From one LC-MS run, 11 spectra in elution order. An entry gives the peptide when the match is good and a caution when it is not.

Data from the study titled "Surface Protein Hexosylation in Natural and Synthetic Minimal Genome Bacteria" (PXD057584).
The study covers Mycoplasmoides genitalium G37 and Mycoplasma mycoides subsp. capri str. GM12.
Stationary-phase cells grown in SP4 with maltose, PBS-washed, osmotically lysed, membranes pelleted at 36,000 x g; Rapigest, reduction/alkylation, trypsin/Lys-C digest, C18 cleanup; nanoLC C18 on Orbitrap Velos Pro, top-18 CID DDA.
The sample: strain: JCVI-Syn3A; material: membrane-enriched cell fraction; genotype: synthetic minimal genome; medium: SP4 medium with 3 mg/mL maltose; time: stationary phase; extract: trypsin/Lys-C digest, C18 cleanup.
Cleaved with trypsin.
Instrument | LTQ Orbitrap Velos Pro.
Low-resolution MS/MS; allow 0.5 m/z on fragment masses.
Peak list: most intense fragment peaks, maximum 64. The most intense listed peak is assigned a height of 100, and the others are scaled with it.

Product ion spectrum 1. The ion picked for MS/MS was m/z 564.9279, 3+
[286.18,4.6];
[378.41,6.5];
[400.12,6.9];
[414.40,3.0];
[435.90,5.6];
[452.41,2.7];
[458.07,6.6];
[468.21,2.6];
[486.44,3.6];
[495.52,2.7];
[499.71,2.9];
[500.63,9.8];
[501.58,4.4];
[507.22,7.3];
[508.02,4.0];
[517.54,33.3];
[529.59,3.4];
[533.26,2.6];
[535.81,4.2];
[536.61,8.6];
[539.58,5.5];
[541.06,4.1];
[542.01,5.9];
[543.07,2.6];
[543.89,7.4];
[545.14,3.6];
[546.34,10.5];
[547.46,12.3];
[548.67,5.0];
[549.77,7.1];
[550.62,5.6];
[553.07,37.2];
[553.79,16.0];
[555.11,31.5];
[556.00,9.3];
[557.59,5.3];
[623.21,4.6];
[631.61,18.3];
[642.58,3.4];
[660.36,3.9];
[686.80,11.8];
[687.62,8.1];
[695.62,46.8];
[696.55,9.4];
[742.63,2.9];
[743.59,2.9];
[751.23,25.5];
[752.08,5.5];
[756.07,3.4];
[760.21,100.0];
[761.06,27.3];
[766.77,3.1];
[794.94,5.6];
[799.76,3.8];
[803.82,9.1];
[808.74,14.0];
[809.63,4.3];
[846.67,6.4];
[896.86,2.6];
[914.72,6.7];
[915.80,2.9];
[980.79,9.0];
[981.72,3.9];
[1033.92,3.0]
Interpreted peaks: 435.90 y7++ | 517.54 y8++ or y4 | 631.61 y10++ | 660.36 b6 | 686.80 y11-NH3++ or y11-H2O++ | 695.62 y11++ | 760.21 y12++ | 803.82 y13++
Candidates, best first: {"SSEQEVYDTHQIEK": 0.99}

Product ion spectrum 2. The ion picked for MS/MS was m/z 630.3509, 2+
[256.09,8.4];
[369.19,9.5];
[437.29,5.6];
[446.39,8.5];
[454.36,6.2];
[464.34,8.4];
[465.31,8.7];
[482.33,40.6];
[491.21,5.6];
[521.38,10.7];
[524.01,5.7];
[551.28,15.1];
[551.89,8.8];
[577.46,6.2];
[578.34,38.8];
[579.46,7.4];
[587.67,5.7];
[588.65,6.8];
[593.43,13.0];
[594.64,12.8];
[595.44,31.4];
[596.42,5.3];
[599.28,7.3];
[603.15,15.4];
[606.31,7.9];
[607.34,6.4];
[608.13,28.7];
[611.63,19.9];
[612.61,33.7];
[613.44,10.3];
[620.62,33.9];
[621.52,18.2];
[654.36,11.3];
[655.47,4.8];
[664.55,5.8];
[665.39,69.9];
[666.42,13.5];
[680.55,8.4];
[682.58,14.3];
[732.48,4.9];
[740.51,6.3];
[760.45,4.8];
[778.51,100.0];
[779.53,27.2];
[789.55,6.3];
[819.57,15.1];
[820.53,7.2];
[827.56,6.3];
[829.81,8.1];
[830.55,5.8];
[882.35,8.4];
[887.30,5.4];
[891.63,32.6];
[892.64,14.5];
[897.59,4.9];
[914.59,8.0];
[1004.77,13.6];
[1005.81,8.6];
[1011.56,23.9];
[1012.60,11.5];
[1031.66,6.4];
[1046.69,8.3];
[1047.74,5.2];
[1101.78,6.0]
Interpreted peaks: 256.09 b2 | 369.19 b3 | 446.39 y9++ or y4-H2O | 454.36 a4 | 464.34 y4 or b4-H2O | 482.33 b4 | 521.38 y5 | 577.46 b5-H2O | 578.34 y6 | 579.46 y6 iso1 | 595.44 b5 | 596.42 b5 iso1 | 664.55 b6-H2O | 665.39 y7 | 666.42 y7 iso1 | 682.58 b6 | 760.45 y8-H2O | 778.51 y8 | 779.53 y8 iso1 | 891.63 y9 | 892.64 y9 iso1 | 897.59 b9 | 1004.77 y10 | 1005.81 y10 iso1 | 1101.78 y11
Candidates, best first: {"[Carbamidomethyl]-TPLIISGGTSTR": 0.85}

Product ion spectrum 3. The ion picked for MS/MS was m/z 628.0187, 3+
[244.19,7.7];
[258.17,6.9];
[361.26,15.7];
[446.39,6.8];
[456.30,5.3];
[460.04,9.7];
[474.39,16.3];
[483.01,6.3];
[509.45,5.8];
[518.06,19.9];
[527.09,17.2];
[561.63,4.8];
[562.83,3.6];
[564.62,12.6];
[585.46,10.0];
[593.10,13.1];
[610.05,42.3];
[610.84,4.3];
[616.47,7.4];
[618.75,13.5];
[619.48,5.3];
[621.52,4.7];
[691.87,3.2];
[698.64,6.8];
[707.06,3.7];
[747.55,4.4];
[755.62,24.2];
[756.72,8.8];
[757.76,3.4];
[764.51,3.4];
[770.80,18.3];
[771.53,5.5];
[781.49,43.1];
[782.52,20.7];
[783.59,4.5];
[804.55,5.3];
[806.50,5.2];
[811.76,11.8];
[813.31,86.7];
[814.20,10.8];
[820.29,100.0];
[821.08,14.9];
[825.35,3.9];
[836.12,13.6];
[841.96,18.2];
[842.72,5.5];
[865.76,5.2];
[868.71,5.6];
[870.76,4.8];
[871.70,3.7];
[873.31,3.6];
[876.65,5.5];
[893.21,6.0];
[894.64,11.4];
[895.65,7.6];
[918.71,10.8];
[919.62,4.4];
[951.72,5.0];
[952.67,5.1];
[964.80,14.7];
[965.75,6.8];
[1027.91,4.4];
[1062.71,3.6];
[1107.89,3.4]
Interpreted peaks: 244.19 y2 | 258.17 b2 | 460.04 y8++ | 483.01 b9++ | 509.45 y9++ | 564.62 b10++ | 585.46 y5 | 593.10 b11++ | 698.64 y6 | 755.62 y7 | 756.72 y7 iso1 | 764.51 y14++ | 770.80 b14++ | 813.31 y15++ | 820.29 b15++ | 865.76 b8 | 918.71 y8 | 919.62 y8 iso1 | 964.80 b9 | 965.75 b9 iso1
Candidates, best first: {"[Carbamidomethyl]-AEPSKPVVVYGLNQVPK": 0.70}

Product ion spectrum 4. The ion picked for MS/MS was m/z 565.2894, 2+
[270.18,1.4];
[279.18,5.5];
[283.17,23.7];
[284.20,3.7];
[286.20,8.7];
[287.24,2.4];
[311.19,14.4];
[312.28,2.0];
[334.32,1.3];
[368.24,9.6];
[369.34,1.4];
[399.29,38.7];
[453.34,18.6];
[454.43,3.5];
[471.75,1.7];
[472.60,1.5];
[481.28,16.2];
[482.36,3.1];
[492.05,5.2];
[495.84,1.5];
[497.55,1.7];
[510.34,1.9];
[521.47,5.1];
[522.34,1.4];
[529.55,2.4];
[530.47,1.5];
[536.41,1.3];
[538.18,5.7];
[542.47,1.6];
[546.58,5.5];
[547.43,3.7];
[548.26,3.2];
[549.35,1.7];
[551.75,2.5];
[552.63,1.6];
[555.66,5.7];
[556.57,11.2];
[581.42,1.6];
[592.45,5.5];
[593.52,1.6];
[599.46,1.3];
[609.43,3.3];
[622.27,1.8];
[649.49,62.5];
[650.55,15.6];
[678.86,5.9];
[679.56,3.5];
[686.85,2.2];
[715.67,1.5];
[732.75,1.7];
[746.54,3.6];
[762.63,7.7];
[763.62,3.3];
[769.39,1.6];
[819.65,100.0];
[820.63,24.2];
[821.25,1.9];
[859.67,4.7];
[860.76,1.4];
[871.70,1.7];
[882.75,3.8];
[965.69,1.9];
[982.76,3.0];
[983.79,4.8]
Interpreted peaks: 283.17 a2 | 311.19 b2 | 368.24 b3 | 369.34 b3 iso1 | 453.34 a4 | 481.28 b4 | 482.36 b4 iso1 | 492.05 y9++ | 521.47 y4 | 522.34 y4 iso1 | 556.57 precursor-H2O++ | 592.45 y5 | 593.52 y5 iso1 | 609.43 b6 | 649.49 y6 | 650.55 y6 iso1 | 762.63 y7 | 763.62 y7 iso1 | 819.65 y8 | 820.63 y8 iso1 | 882.75 b8 | 982.76 y9 | 983.79 b9
Candidates, best first: {"FYGIGAC[Carbamidomethyl]LTK": 0.99}

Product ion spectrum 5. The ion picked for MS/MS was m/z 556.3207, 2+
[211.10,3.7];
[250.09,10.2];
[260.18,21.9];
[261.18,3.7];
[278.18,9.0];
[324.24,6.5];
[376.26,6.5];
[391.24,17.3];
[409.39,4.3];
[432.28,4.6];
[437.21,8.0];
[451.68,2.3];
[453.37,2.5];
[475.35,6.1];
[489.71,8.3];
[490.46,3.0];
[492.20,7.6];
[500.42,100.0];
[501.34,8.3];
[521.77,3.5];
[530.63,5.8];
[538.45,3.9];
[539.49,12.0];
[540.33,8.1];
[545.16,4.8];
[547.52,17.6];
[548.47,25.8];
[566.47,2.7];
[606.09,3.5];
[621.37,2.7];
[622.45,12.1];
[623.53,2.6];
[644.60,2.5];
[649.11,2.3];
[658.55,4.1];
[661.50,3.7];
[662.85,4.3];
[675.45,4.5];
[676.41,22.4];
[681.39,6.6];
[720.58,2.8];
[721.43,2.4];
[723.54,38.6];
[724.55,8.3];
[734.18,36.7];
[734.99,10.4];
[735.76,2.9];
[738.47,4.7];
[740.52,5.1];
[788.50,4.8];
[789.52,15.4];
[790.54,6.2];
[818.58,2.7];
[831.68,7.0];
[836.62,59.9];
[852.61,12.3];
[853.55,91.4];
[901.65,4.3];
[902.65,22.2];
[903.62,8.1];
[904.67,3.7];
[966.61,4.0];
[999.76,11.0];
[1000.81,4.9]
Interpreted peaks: 211.10 b2 | 260.18 y2 | 324.24 b3 | 409.39 a4 | 432.28 y4 | 437.21 b4 | 547.52 precursor-H2O++ | 566.47 b5 | 675.45 y6 | 788.50 y7 | 852.61 b8
Candidates, best first: {"IPLLENGDLK": 0.70}

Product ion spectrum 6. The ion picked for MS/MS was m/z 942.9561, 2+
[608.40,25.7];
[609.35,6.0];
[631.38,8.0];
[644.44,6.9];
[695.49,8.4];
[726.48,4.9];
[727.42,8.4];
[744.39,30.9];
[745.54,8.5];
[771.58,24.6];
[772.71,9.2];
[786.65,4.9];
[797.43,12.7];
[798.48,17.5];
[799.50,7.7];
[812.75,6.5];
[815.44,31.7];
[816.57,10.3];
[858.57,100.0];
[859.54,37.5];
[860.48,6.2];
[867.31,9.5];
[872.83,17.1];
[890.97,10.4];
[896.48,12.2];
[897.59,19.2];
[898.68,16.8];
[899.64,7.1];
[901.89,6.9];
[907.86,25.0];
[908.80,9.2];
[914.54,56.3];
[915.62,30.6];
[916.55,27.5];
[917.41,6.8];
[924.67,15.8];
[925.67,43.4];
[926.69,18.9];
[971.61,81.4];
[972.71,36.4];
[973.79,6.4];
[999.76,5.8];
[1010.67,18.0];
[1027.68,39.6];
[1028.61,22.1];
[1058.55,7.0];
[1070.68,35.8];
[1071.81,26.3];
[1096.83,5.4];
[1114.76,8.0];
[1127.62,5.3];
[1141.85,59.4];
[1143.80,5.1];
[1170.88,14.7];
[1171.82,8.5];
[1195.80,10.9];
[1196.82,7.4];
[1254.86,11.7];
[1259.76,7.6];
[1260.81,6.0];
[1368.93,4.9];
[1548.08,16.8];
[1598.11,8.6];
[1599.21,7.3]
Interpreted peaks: 608.40 y5 | 609.35 y5 iso1 | 631.38 b5 | 726.48 b6-H2O | 727.42 b6-NH3 | 744.39 b6 | 745.54 b6 iso1 | 771.58 y6 | 772.71 y6 iso1 | 797.43 b7-H2O | 798.48 b7-NH3 | 815.44 b7 | 816.57 b7 iso1 | 858.57 y7 | 859.54 y7 iso1 | 896.48 b8-H2O | 897.59 b8-NH3 | 914.54 b8 | 915.62 b8 iso1 | 971.61 y8 | 972.71 y8 iso1 | 1010.67 b9-NH3 | 1027.68 b9 | 1028.61 b9 iso1 | 1070.68 y9 | 1071.81 y9 iso1 | 1114.76 b10 | 1141.85 y10 | 1254.86 y11 | 1259.76 b11-H2O | 1368.93 y12
Candidates, best first: {"TE[Carbamidomethyl]DNNLAVISYGNVYR": 0.35, "[Carbamidomethyl]-TEDNNLAVISYGNVYR": 0.20, "TED[Carbamidomethyl]NNLAVISYGNVYR": 0.05}

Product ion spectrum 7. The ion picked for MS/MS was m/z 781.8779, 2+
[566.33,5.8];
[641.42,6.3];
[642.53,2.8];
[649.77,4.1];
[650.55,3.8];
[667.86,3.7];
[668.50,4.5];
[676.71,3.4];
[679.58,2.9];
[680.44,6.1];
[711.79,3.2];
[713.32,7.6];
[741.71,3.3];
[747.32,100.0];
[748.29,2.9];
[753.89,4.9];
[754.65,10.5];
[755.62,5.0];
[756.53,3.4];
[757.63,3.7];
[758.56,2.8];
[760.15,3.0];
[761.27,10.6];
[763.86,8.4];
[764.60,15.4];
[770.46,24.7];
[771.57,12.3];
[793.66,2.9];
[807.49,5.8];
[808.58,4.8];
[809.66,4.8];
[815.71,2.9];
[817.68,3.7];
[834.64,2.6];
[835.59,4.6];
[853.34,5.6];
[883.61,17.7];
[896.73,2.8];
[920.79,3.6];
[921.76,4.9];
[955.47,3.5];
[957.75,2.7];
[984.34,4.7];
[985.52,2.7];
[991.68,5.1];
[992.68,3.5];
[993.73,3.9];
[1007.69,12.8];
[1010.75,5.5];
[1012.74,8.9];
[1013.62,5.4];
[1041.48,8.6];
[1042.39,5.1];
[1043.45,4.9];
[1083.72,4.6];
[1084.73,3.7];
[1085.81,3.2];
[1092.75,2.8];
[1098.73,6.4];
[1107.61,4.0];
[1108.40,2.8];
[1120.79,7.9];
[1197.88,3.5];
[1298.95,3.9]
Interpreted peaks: 566.33 y4 | 680.44 b6 | 713.32 y5 | 770.46 y6 | 771.57 y6 iso1 | 883.61 y7 | 1012.74 y8 | 1013.62 y8 iso1 | 1083.72 y9 | 1084.73 y9 iso1
Candidates, best first: {"YTTNAELGFDYLR": 0.99}

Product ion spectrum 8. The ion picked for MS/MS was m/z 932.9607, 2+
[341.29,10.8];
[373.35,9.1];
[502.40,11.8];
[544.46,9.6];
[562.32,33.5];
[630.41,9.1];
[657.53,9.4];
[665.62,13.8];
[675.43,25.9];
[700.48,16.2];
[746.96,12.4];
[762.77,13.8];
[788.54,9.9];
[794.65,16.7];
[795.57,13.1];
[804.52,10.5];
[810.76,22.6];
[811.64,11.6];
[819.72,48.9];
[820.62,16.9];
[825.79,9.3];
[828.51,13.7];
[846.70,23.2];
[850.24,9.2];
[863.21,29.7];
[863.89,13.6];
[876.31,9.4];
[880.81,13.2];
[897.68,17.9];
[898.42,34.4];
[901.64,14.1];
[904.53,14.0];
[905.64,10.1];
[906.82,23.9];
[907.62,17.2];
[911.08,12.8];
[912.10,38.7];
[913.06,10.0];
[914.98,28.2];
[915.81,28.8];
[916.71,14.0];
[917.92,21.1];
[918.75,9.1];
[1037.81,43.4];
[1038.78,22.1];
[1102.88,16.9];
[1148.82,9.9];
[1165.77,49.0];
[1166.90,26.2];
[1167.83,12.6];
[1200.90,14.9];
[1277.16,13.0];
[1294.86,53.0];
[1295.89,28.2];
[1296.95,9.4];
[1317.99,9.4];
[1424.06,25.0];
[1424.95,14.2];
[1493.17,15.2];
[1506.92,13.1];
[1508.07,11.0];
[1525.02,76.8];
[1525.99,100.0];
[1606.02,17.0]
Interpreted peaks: 341.29 b3 | 373.35 y3 | 502.40 y4 | 665.62 y5 | 700.48 b6 | 794.65 y6 | 810.76 b7-H2O or y13-H2O++ | 819.72 y13++ | 828.51 b7 | 876.31 y14++ | 1037.81 y8 | 1038.78 y8 iso1 | 1148.82 y9-NH3 | 1165.77 y9 | 1166.90 y9 iso1 | 1200.90 b10 | 1294.86 y10 | 1295.89 y10 iso1 | 1424.06 y11 | 1424.95 y11 iso1 | 1506.92 y12-H2O | 1508.07 y12-H2O iso1 | 1525.02 y12 | 1606.02 b13
Candidates, best first: {"NLITEEQN[Deamidated]QEYELLK": 0.65, "NLITEEQNQ[Deamidated]EYELLK": 0.30}

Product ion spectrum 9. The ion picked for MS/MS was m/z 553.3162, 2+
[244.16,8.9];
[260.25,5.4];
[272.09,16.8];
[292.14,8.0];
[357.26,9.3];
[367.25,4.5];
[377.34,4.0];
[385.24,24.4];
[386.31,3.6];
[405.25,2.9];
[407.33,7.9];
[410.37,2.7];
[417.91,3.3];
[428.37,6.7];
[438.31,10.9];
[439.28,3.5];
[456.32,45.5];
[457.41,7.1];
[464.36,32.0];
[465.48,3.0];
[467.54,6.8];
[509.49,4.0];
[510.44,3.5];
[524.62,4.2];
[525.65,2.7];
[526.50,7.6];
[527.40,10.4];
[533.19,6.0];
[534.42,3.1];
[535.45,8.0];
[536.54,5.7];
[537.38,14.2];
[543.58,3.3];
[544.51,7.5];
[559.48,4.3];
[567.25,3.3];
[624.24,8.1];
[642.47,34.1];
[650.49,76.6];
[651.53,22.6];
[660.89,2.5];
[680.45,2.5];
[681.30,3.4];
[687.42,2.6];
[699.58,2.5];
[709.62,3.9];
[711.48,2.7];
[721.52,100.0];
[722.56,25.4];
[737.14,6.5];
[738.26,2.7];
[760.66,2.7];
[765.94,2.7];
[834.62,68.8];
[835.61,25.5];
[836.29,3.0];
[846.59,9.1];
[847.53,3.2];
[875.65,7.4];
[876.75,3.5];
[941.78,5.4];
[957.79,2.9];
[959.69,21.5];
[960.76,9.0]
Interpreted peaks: 244.16 a3 | 260.25 y2 | 272.09 b3 | 357.26 a4 | 367.25 b4-H2O | 385.24 b4 | 386.31 b4 iso1 | 407.33 y3 | 428.37 a5 | 438.31 b5-H2O | 456.32 b5 | 457.41 b5 iso1 | 464.36 y4 | 465.48 y4 iso1 | 527.40 a6 | 537.38 b6-H2O | 642.47 b7 | 650.49 y6 | 651.53 y6 iso1 | 699.58 b8 | 721.52 y7 | 722.56 y7 iso1 | 834.62 y8 | 835.61 y8 iso1 | 846.59 b9 | 847.53 b9 iso1 | 959.69 b10 | 960.76 b10 iso1
Candidates, best first: {"N[Deamidated]GVLAVSGFIK": 0.99}

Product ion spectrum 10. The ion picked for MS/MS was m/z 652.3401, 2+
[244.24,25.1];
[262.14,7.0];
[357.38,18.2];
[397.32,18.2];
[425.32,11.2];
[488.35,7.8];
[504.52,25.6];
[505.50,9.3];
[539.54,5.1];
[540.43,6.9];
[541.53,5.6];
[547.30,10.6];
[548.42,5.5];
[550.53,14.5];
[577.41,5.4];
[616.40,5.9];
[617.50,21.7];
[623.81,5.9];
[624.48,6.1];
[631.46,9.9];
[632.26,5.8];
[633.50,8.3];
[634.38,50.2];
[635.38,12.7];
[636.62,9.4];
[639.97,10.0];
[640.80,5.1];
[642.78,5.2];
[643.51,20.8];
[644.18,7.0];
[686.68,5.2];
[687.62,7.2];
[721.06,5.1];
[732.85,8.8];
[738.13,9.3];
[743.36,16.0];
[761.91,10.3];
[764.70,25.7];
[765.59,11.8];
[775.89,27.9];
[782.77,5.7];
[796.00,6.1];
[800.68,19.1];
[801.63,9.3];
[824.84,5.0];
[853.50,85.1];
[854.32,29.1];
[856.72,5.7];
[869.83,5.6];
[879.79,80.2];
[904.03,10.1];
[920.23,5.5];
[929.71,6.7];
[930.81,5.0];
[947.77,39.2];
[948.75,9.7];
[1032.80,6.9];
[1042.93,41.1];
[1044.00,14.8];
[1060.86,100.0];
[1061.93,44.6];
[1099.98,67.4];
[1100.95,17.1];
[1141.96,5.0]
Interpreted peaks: 244.24 y2 or b3-H2O | 357.38 y3 | 397.32 a4 | 425.32 b4 | 504.52 y4 | 505.50 y4 iso1 | 540.43 b5 | 550.53 y9++ | 617.50 y5 | 643.51 precursor-H2O++ | 687.62 b6 | 764.70 y6 | 765.59 y6 iso1 | 782.77 b7-H2O | 800.68 b7 | 801.63 b7 iso1 | 879.79 y7 | 929.71 b8-H2O | 930.81 b8-H2O iso1 | 947.77 b8 | 948.75 b8 iso1 | 1032.80 a9 | 1042.93 y8 | 1044.00 y8 iso1 | 1060.86 b9 | 1061.93 b9 iso1 | 1099.98 y9 | 1100.95 y9 iso1
Candidates, best first: {"GFGYDFIFIPK": 0.99}

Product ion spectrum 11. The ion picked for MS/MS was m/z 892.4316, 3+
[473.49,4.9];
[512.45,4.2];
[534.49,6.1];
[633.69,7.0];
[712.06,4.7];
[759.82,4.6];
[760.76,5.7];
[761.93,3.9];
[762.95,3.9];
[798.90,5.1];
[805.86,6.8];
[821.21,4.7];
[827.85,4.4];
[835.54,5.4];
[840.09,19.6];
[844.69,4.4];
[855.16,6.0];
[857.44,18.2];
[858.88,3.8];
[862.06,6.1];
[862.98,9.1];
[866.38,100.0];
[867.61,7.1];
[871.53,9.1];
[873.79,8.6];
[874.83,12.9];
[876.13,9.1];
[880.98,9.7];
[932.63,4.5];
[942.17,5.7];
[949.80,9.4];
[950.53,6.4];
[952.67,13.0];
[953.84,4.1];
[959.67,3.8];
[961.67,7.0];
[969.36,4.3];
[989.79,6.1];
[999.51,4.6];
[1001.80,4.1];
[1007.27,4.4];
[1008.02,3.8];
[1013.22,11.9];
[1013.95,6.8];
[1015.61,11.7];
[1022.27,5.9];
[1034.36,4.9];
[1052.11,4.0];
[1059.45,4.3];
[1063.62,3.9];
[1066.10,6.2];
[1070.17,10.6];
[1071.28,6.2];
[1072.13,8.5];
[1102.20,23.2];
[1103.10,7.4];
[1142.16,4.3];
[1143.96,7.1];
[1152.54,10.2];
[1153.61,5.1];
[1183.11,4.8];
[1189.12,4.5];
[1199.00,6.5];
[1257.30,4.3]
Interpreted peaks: -
Candidates, best first: no peptide assigned